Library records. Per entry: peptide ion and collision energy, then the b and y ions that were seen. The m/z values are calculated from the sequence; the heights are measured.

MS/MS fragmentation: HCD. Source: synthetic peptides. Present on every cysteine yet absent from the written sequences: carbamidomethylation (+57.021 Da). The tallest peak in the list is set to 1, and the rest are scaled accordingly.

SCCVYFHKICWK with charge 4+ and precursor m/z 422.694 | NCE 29
1) 1018.529:0.03 (y7)
2) 871.461:0.24 (y6)
3) 734.402:0.50 (y5)
4) 720.849:0.11 (y10^2)
5) 640.834:0.21 (y9^2)
6) 606.307:0.44 (y4)
7) 591.300:0.72 (y8^2)
8) 534.246:0.09 (y11^3)
9) 509.768:0.64 (y7^2)
10) 507.169:0.05 (b4)
11) 493.223:0.30 (y3)
12) 480.902:0.17 (y10^3)
13) 436.234:1.00 (y6^2)
14) 408.101:0.22 (b3)
15) 394.536:0.04 (y8^3)
16) 367.705:0.04 (y5^2)
17) 340.181:0.05 (y7^3)
18) 333.192:0.18 (y2)
19) 248.070:0.26 (b2)
20) 147.113:0.20 (y1)

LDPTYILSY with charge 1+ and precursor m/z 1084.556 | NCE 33
1) 856.445:0.06 (y7)
2) 816.450:0.21 (b7)
3) 703.366:0.82 (b6)
4) 658.345:0.10 (y5)
5) 590.282:1.00 (b5)
6) 495.281:0.07 (y4)
7) 427.219:0.10 (b4)
8) 382.197:0.08 (y3)
9) 269.113:0.11 (y2)
10) 182.081:0.04 (y1)

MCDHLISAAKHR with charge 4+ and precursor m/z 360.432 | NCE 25
1) 782.463:0.03 (y7)
2) 669.379:0.16 (y6)
3) 657.248:0.03 (b5)
4) 582.347:0.08 (y5)
5) 574.320:0.03 (y10^2)
6) 544.164:0.08 (b4)
7) 516.807:0.11 (y9^2)
8) 511.310:0.12 (y4)
9) 448.277:0.09 (y8^2)
10) 440.273:0.15 (y3)
11) 436.559:1.00 (y11^3)
12) 391.735:0.19 (y7^2)
13) 383.216:0.12 (y10^3)
14) 344.874:0.12 (y9^3)
15) 335.193:0.29 (y6^2)
16) 312.178:0.30 (y2)
17) 291.677:0.06 (y5^2)
18) 272.586:0.03 (b4^2)
19) 256.159:0.06 (y4^2)
20) 220.640:0.04 (y3^2)
21) 175.119:0.21 (y1)
22) 156.593:0.10 (y2^2)

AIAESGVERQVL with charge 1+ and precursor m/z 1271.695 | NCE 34
1) 1140.601:0.24 (b11)
2) 1087.574:0.08 (y10)
3) 1041.532:0.24 (b10)
4) 1016.537:0.06 (y9)
5) 913.474:0.51 (b9)
6) 887.495:1.00 (y8)
7) 800.462:0.18 (y7)
8) 757.373:0.06 (b8)
9) 743.441:0.05 (y6)
10) 644.373:0.08 (y5)
11) 628.330:0.15 (b7)
12) 529.262:0.27 (b6)
13) 515.330:0.62 (y4)
14) 472.240:0.06 (b5)
15) 385.208:0.10 (b4)
16) 256.166:0.11 (b3)
17) 185.128:0.10 (b2)

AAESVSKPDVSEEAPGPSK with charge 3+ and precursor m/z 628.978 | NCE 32
1) 1427.701:0.02 (y14)
2) 1340.669:0.01 (y13)
3) 1212.574:0.48 (y12)
4) 1115.521:0.04 (y11)
5) 1071.532:0.01 (b11)
6) 1000.495:0.06 (y10)
7) 984.500:0.03 (b10)
8) 907.444:0.04 (y18^2)
9) 901.426:0.21 (y9)
10) 885.431:0.06 (b9)
11) 871.926:0.19 (y17^2)
12) 814.394:0.13 (y8)
13) 807.404:0.33 (y16^2)
14) 763.888:0.11 (y15^2)
15) 714.354:0.21 (y14^2)
16) 685.352:0.21 (y7)
17) 673.352:0.01 (b7)
18) 670.838:0.13 (y13^2)
19) 606.791:0.18 (y12^2)
20) 556.309:0.29 (y6)
21) 545.257:0.02 (b6)
22) 485.272:1.00 (y5)
23) 458.225:0.03 (b5)
24) 451.217:0.02 (y9^2)
25) 388.219:0.12 (y4)
26) 359.156:0.07 (b4)
27) 331.198:0.14 (y3)
28) 278.658:0.02 (y6^2)
29) 272.124:0.13 (b3)
30) 243.140:0.10 (y5^2)
31) 234.145:0.02 (y2)
32) 147.113:0.04 (y1)
33) 143.081:0.64 (b2)

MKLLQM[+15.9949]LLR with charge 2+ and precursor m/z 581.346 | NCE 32
1) 1030.644:0.09 (y8)
2) 987.573:0.03 (b8)
3) 902.549:1.00 (y7)
4) 874.489:0.02 (b7)
5) 789.465:0.59 (y6)
6) 761.405:0.02 (b6)
7) 676.381:0.42 (y5)
8) 614.369:0.03 (b5)
9) 548.323:0.12 (y4)
10) 515.826:0.40 (y8^2)
11) 486.311:0.11 (b4)
12) 451.778:0.02 (y7^2)
13) 401.287:0.09 (y3)
14) 373.227:0.44 (b3)
15) 338.694:0.02 (y5^2)
16) 288.203:0.07 (y2)
17) 260.143:0.52 (b2)
18) 175.119:0.33 (y1)

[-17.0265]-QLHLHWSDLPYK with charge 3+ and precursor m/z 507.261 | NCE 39
1) 1113.548:0.09 (b9)
2) 1045.510:0.01 (y8)
3) 1000.464:0.46 (b8)
4) 908.451:0.05 (y7)
5) 885.437:0.03 (b7)
6) 798.405:0.07 (b6)
7) 722.372:0.13 (y6)
8) 635.340:0.05 (y5)
9) 612.325:0.45 (b5)
10) 557.277:0.03 (b9^2)
11) 523.259:0.04 (y8^2)
12) 520.313:0.16 (y4)
13) 500.735:1.00 (b8^2)
14) 475.266:0.48 (b4)
15) 443.222:0.07 (b7^2)
16) 407.229:0.66 (y3)
17) 399.706:0.10 (b6^2)
18) 362.182:0.91 (b3)
19) 310.176:0.29 (y2)
20) 306.666:0.03 (b5^2)
21) 225.123:0.03 (b2)
22) 159.094:0.97 (imm W)
23) 147.113:0.39 (y1)